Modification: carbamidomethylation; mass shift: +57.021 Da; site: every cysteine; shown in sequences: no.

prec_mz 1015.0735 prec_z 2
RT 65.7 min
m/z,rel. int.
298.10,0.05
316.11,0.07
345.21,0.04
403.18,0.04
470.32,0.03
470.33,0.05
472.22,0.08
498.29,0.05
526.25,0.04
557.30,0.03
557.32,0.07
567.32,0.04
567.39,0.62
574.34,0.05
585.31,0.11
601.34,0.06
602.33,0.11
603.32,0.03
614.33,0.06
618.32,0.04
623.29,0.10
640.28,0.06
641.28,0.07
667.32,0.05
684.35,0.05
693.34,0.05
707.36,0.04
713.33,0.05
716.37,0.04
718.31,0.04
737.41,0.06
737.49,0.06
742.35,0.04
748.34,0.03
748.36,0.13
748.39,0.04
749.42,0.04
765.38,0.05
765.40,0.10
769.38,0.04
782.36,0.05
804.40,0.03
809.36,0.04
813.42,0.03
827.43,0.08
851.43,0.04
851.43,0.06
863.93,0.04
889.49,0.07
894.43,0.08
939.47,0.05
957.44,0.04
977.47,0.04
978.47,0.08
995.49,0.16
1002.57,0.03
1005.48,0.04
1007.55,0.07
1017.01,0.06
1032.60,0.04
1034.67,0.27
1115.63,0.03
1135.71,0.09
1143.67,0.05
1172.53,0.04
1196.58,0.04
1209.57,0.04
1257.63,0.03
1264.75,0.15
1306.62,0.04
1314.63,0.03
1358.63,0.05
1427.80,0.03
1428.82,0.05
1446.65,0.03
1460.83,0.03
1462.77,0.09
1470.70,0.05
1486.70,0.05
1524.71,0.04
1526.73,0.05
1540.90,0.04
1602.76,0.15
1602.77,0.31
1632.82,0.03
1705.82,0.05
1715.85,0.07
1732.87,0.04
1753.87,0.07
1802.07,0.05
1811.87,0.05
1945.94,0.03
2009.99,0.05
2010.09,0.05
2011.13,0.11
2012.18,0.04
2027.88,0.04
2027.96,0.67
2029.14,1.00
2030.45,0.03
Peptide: GLGFNLYETPLSGIPPILK
Certainty: very likely
Precursor mass error: +1.4 ppm
Share of listed intensity explained: 41%
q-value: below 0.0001
Source protein: Nucleosidase (D1632_11240, A0A3M7LF72)
Position in protein: 91-109
Labelled peaks:
- y4, 470.33
- b5-NH3, 472.22
- y5, 567.39
- a6, 574.34
- b6-NH3, 585.31
- b6, 602.33
- y7, 737.49
- b7-NH3, 748.36
- b7, 765.40
- b8, 894.43
- b9-H2O, 977.47
- b9-NH3, 978.47
- b9, 995.49
- y10, 1034.67
- y11, 1135.71
- y12, 1264.75
- y13, 1427.80
- b14, 1462.77
- y14, 1540.90
- prec, 2029.14
Further peaks fit a co-eluting peptide: EADLPFSCFLGGISENFK (2+), giving b5 526.25, y8 851.43, y14 1602.76, y15 1715.85

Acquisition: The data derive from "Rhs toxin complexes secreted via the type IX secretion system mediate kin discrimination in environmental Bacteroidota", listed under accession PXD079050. The biological material was derived from Chryseobacterium nematophagum. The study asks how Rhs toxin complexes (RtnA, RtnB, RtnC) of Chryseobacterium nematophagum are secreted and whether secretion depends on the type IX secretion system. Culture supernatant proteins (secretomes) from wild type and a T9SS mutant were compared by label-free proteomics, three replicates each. Experimental condition: material: culture supernatant (secreted proteins); time: overnight culture; extract: TCA precipitation. The digesting enzyme was trypsin. The measurements were made on timsTOF HT.